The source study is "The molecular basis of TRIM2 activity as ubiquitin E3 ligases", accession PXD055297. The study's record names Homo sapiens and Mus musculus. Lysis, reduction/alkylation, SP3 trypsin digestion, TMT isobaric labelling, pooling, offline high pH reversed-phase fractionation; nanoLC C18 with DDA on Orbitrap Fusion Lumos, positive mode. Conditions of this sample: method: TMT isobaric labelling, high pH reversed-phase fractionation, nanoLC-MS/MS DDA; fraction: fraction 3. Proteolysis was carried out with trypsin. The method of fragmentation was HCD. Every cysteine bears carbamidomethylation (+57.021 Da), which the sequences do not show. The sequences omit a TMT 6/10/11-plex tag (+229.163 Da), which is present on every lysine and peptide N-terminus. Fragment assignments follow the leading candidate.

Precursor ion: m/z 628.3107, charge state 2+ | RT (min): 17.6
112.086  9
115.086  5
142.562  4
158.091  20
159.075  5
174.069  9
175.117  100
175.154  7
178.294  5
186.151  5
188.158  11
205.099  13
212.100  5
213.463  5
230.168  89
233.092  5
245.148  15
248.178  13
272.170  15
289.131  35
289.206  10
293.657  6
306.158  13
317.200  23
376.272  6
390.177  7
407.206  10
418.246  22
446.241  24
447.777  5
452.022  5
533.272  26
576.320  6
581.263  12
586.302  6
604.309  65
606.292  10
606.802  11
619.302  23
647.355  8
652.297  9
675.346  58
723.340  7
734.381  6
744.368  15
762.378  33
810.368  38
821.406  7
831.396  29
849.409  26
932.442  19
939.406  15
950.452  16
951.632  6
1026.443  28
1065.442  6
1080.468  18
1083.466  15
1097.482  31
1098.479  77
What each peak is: {"imm R-NH3": 112.086, "y1-NH3": 158.091, "int. SA": 159.075, "y1": 175.117, "int. TM-CO": 205.099, "whole tag": 230.168, "int. TM": 233.092, "y2-NH3": 289.131, "a1": 289.206, "y2": 306.158, "b1": 317.200, "y3-NH3": 390.177, "y3": 407.206, "a2": 418.246, "b2": 446.241, "b3": 533.272, "y5": 581.263, "b4-H2O": 586.302, "b4": 604.309, "parent-H2O++": 619.302, "a5": 647.355, "y6": 652.297, "b5": 675.346, "y7": 723.340, "a6": 734.381, "b6-H2O": 744.368, "b6": 762.378, "y8": 810.368, "b7-H2O": 831.396, "b7": 849.409, "b8-H2O": 932.442, "y9": 939.406, "b8": 950.452}
Proposed sequence: SESAASSTMR
P(correct): 99%
Modified residues: only the fixed ones
Theoretical neutral mass: 1254.6077 Da
Explained intensity: 70%
Source protein: Telomeric repeat-binding factor 2 (Terf2, O35144)
Neutral mass: 1254.607 Da